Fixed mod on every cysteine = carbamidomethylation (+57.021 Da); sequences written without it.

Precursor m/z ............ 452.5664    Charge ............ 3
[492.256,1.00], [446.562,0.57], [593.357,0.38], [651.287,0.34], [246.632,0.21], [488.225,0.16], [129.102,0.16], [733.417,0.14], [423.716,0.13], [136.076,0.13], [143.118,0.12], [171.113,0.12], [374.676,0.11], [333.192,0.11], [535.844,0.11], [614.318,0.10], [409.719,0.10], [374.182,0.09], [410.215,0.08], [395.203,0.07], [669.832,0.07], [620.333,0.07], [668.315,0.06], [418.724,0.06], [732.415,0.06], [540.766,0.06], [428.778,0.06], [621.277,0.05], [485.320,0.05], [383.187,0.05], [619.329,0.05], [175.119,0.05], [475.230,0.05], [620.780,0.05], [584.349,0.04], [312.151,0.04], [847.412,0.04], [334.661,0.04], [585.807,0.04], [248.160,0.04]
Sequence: QGYRYPVPGYR (99%)
Mods: none
Chemical formula: C63H90N18O16
Calculated mass: 1354.6782 Da
Ions assigned:
[492.256,1.00] (y4), [446.562,0.57] (parent-H2O^3), [593.357,0.38] (unknown), [651.287,0.34] (b5-NH3), [246.632,0.21] (y4^2), [488.225,0.16] (b4-NH3), [129.102,0.16] (unknown), [733.417,0.14] (unknown), [423.716,0.13] (b7-H2O^2), [136.076,0.13] (immonium Y), [143.118,0.12] (unknown), [171.113,0.12] (unknown), [374.676,0.11] (b6-NH3^2), [333.192,0.11] (unknown), [535.844,0.11] (unknown), [614.318,0.10] (y10^2), [409.719,0.10] (unknown), [374.182,0.09] (b6-H2O^2), [410.215,0.08] (unknown), [395.203,0.07] (y3), [669.832,0.07] (unknown), [620.333,0.07] (unknown), [668.315,0.06] (b5), [418.724,0.06] (unknown), [732.415,0.06] (unknown), [540.766,0.06] (unknown), [428.778,0.06] (unknown), [621.277,0.05] (unknown), [485.320,0.05] (unknown), [383.187,0.05] (b6^2), [619.329,0.05] (unknown), [175.119,0.05] (y1), [475.230,0.05] (y4-NH3), [620.780,0.05] (unknown), [584.349,0.04] (unknown), [312.151,0.04] (unknown), [847.412,0.04] (b7-NH3), [334.661,0.04] (b5^2), [585.807,0.04] (y9^2), [248.160,0.04] (unknown)

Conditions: Conditions of this sample: run type: standard. Method used for fragmentation: HCD. The sample consists of synthetic peptides.